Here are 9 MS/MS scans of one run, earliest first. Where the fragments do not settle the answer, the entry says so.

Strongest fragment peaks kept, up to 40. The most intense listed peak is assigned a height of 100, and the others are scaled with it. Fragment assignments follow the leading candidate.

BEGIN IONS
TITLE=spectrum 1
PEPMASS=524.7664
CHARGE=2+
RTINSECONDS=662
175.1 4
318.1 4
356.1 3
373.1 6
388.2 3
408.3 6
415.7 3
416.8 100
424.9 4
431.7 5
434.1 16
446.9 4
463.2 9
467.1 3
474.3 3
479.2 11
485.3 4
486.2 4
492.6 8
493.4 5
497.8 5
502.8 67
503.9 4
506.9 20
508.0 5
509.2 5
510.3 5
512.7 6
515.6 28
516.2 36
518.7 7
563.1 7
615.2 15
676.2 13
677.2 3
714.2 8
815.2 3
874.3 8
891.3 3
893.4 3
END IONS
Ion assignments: none
ID: unassigned
Observed mass: 1047.518 Da

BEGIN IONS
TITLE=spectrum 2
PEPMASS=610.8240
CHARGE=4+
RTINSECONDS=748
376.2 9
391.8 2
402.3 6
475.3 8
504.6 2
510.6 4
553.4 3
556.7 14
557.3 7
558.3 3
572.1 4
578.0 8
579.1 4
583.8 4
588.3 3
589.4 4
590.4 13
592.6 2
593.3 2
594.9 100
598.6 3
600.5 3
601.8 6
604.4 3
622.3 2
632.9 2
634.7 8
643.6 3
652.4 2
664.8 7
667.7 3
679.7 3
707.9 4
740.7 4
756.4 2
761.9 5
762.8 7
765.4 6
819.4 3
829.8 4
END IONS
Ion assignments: 376.2: y1; 594.9: b8++
ID: [TMT6plex]-FDSSHDRNEPFVFSLGK[TMT6plex] 45%
Observed mass: 2439.267 Da

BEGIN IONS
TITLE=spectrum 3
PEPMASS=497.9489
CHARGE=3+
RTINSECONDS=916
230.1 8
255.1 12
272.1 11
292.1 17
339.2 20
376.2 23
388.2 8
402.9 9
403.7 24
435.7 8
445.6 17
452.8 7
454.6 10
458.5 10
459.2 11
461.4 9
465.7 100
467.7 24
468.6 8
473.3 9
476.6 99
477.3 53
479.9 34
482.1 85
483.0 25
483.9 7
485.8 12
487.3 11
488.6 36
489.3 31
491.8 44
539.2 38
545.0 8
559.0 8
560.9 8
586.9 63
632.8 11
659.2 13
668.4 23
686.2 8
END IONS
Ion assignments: none
ID: no reliable match
Observed mass: 1490.825 Da

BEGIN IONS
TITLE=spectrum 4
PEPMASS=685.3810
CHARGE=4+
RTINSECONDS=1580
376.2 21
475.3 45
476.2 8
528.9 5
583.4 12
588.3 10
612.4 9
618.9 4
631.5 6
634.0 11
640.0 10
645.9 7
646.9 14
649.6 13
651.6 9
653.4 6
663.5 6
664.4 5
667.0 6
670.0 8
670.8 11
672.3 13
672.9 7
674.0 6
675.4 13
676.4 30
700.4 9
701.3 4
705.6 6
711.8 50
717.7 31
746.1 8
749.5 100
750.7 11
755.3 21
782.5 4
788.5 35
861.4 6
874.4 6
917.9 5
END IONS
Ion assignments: none
ID: unknown
Observed mass: 2737.495 Da

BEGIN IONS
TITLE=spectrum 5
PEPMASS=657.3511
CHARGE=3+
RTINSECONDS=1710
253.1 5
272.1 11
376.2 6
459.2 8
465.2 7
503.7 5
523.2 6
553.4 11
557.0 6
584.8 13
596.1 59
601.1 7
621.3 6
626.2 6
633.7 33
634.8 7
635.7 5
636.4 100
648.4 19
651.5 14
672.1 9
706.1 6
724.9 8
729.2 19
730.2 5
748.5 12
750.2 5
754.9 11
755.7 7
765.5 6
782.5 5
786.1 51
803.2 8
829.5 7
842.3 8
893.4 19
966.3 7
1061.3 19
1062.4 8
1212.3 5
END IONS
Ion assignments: none
ID: no confident match
Observed mass: 1969.031 Da

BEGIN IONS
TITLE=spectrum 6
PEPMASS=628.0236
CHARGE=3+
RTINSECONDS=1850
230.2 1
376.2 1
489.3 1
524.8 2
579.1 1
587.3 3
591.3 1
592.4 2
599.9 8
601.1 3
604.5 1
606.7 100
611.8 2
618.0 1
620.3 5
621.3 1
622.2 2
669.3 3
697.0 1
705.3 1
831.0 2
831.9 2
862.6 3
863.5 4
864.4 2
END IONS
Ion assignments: 620.3: y3; 621.3: y3 isotope
ID: [TMT6plex]-IM[Oxidation]VSRSEVDMLK[TMT6plex] 85% / [TMT6plex]-IMVSRSEVDM[Oxidation]LK[TMT6plex] 5%
Precursor mass error: +1.1 ppm
Share of listed intensity explained: 4%
Observed mass: 1881.049 Da

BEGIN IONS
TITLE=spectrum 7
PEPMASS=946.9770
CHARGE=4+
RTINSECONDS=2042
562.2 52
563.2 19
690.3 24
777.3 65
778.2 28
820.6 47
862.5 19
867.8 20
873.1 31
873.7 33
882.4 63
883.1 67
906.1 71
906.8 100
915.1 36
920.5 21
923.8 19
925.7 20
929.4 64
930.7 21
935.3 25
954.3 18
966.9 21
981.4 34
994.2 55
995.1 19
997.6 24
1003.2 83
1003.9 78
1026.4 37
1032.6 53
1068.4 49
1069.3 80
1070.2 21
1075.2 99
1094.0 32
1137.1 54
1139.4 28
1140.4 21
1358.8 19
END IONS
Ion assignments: none
ID: no reliable match
Observed mass: 3783.879 Da

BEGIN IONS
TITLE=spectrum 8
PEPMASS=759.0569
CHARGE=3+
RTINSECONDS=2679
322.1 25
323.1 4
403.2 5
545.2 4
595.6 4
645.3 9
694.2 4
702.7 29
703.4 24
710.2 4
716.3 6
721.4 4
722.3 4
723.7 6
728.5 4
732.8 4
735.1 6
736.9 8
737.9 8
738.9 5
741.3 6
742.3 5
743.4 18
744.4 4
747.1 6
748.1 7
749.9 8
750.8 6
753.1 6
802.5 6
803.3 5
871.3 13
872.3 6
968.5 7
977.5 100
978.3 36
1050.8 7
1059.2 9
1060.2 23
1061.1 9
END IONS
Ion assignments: none
ID: unassigned
Observed mass: 2274.149 Da

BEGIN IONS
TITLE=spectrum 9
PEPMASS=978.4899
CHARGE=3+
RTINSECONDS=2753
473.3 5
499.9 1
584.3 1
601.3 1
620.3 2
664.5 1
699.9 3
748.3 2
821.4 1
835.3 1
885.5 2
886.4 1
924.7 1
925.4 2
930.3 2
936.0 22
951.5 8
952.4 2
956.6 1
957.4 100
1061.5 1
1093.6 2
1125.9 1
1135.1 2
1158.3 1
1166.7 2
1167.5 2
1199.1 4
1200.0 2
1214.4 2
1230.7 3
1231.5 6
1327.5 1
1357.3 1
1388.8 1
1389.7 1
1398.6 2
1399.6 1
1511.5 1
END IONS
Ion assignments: 473.3: y2; 699.9: b10++; 951.5: b14++; 1167.5: b17++; 1231.5: b18++
ID: [TMT6plex]-NYISQYSEIAIQMMM[Oxidation]HM[Oxidation]QPK[TMT6plex] 50% / [TMT6plex]-NYISQYSEIAIQM[Oxidation]MMHM[Oxidation]QPK[TMT6plex] 20% / [TMT6plex]-NYISQYSEIAIQMM[Oxidation]MHM[Oxidation]QPK[TMT6plex] 20%
From protein: Prosaposin (PSAP, P07602)
Position in protein: 243-262
Organism: Homo sapiens
Observed mass: 2932.448 Da

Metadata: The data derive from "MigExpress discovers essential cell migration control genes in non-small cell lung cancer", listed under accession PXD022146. The specimen is from Homo sapiens. Sample conditions: material: cultured cells (cell lysate); medium: RPMI with 10% FBS. Peptides were generated by digestion with trypsin. Instrument: Orbitrap Fusion Lumos; fragmentation: CID. Fragments were measured at unit resolution, so match them within 0.5 m/z.